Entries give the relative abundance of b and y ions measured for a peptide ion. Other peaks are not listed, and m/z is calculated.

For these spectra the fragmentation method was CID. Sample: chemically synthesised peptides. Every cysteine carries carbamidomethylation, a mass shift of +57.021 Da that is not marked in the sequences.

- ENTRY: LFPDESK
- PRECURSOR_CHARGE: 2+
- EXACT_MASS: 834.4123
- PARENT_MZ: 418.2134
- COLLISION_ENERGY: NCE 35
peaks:
peak_mz: 234.145; ab: 40; assignment: y2
peak_mz: 261.160; ab: 470; assignment: b2
peak_mz: 288.137; ab: 60; assignment: y5^2+
peak_mz: 575.267; ab: 999; assignment: y5

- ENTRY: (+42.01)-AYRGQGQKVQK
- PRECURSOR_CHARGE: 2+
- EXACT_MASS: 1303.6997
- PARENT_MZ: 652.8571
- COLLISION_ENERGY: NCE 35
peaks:
peak_mz: 275.171; ab: 140; assignment: y2
peak_mz: 277.118; ab: 10; assignment: b2
peak_mz: 315.700; ab: 20; assignment: y5^2+
peak_mz: 338.164; ab: 20; assignment: b6^2+
peak_mz: 374.240; ab: 210; assignment: y3
peak_mz: 402.193; ab: 20; assignment: b7^2+
peak_mz: 433.219; ab: 210; assignment: b3
peak_mz: 436.751; ab: 30; assignment: y8^2+
peak_mz: 466.241; ab: 40; assignment: b8^2+
peak_mz: 490.241; ab: 50; assignment: b4
peak_mz: 502.335; ab: 190; assignment: y4
peak_mz: 514.802; ab: 70; assignment: y9^2+
peak_mz: 515.775; ab: 729; assignment: b9^2+
peak_mz: 579.804; ab: 799; assignment: b10^2+
peak_mz: 596.333; ab: 190; assignment: y10^2+
peak_mz: 618.299; ab: 330; assignment: b5
peak_mz: 630.393; ab: 220; assignment: y5
peak_mz: 675.321; ab: 100; assignment: b6
peak_mz: 687.415; ab: 80; assignment: y6
peak_mz: 803.379; ab: 719; assignment: b7
peak_mz: 815.473; ab: 20; assignment: y7
peak_mz: 872.495; ab: 140; assignment: y8
peak_mz: 931.474; ab: 799; assignment: b8
peak_mz: 1028.596; ab: 20; assignment: y9
peak_mz: 1030.543; ab: 999; assignment: b9
peak_mz: 1158.601; ab: 90; assignment: b10

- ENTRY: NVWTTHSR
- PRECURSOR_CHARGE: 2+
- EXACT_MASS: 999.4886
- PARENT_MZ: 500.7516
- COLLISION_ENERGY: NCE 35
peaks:
peak_mz: 175.119; ab: 20; assignment: y1
peak_mz: 214.119; ab: 150; assignment: b2
peak_mz: 262.151; ab: 70; assignment: y2
peak_mz: 394.196; ab: 749; assignment: y6^2+
peak_mz: 399.210; ab: 70; assignment: y3
peak_mz: 400.198; ab: 170; assignment: b3
peak_mz: 443.730; ab: 90; assignment: y7^2+
peak_mz: 601.305; ab: 360; assignment: y5
peak_mz: 602.293; ab: 120; assignment: b5
peak_mz: 739.352; ab: 40; assignment: b6
peak_mz: 787.385; ab: 999; assignment: y6
peak_mz: 826.384; ab: 20; assignment: b7

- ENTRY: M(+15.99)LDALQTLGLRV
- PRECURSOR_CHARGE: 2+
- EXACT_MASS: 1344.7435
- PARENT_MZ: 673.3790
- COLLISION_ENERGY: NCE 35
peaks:
peak_mz: 261.127; ab: 80; assignment: b2
peak_mz: 274.187; ab: 160; assignment: y2
peak_mz: 376.154; ab: 80; assignment: b3
peak_mz: 387.271; ab: 80; assignment: y3
peak_mz: 444.293; ab: 500; assignment: y4
peak_mz: 447.191; ab: 130; assignment: b4
peak_mz: 543.319; ab: 10; assignment: y10^2+
peak_mz: 557.377; ab: 180; assignment: y5
peak_mz: 560.275; ab: 200; assignment: b5
peak_mz: 614.840; ab: 999; assignment: b11^2+
peak_mz: 658.425; ab: 210; assignment: y6
peak_mz: 688.333; ab: 90; assignment: b6
peak_mz: 786.483; ab: 350; assignment: y7
peak_mz: 789.381; ab: 80; assignment: b7
peak_mz: 899.567; ab: 180; assignment: y8
peak_mz: 902.465; ab: 240; assignment: b8
peak_mz: 959.487; ab: 60; assignment: b9
peak_mz: 970.604; ab: 130; assignment: y9
peak_mz: 1072.571; ab: 150; assignment: b10
peak_mz: 1085.631; ab: 200; assignment: y10

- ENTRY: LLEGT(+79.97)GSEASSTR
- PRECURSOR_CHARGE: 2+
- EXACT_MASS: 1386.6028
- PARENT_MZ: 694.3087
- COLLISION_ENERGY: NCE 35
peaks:
peak_mz: 227.175; ab: 290; assignment: b2
peak_mz: 276.167; ab: 110; assignment: y2
peak_mz: 356.218; ab: 200; assignment: b3
peak_mz: 363.199; ab: 450; assignment: y3
peak_mz: 369.175; ab: 20; assignment: y7^2+
peak_mz: 397.686; ab: 70; assignment: y8^2+
peak_mz: 413.239; ab: 80; assignment: b4
peak_mz: 450.231; ab: 829; assignment: y4
peak_mz: 488.193; ab: 90; assignment: y9^2+
peak_mz: 516.703; ab: 80; assignment: y10^2+
peak_mz: 521.268; ab: 669; assignment: y5
peak_mz: 581.225; ab: 999; assignment: y11^2+
peak_mz: 594.253; ab: 200; assignment: b5
peak_mz: 637.767; ab: 330; assignment: y12^2+
peak_mz: 650.310; ab: 899; assignment: y6
peak_mz: 651.275; ab: 430; assignment: b6
peak_mz: 737.342; ab: 310; assignment: y7
peak_mz: 738.307; ab: 170; assignment: b7
peak_mz: 794.364; ab: 769; assignment: y8
peak_mz: 867.350; ab: 120; assignment: b8
peak_mz: 938.387; ab: 100; assignment: b9
peak_mz: 975.378; ab: 120; assignment: y9
peak_mz: 1025.419; ab: 100; assignment: b10
peak_mz: 1032.399; ab: 519; assignment: y10
peak_mz: 1112.451; ab: 30; assignment: b11
peak_mz: 1161.442; ab: 190; assignment: y11
peak_mz: 1213.498; ab: 50; assignment: b12
peak_mz: 1274.526; ab: 10; assignment: y12

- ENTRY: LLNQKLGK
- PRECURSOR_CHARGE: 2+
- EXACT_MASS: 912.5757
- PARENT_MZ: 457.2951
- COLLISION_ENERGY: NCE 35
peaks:
peak_mz: 147.113; ab: 30; assignment: y1
peak_mz: 204.134; ab: 130; assignment: y2
peak_mz: 227.175; ab: 280; assignment: b2
peak_mz: 317.218; ab: 170; assignment: y3
peak_mz: 344.211; ab: 140; assignment: y6^2+
peak_mz: 355.732; ab: 30; assignment: b6^2+
peak_mz: 400.753; ab: 460; assignment: y7^2+
peak_mz: 597.372; ab: 120; assignment: b5
peak_mz: 687.415; ab: 999; assignment: y6
peak_mz: 710.456; ab: 210; assignment: b6
peak_mz: 767.477; ab: 100; assignment: b7
peak_mz: 800.499; ab: 70; assignment: y7

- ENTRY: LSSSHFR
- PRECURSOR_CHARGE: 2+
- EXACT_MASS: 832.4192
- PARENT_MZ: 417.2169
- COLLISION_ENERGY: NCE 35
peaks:
peak_mz: 175.119; ab: 240; assignment: y1
peak_mz: 201.123; ab: 270; assignment: b2
peak_mz: 256.627; ab: 40; assignment: b5^2+
peak_mz: 273.643; ab: 80; assignment: y4^2+
peak_mz: 288.155; ab: 150; assignment: b3
peak_mz: 317.159; ab: 749; assignment: y5^2+
peak_mz: 322.187; ab: 260; assignment: y2
peak_mz: 330.161; ab: 90; assignment: b6^2+
peak_mz: 360.675; ab: 999; assignment: y6^2+
peak_mz: 375.187; ab: 200; assignment: b4
peak_mz: 459.246; ab: 240; assignment: y3
peak_mz: 512.246; ab: 220; assignment: b5
peak_mz: 546.278; ab: 290; assignment: y4
peak_mz: 633.310; ab: 999; assignment: y5
peak_mz: 659.315; ab: 150; assignment: b6
peak_mz: 720.342; ab: 330; assignment: y6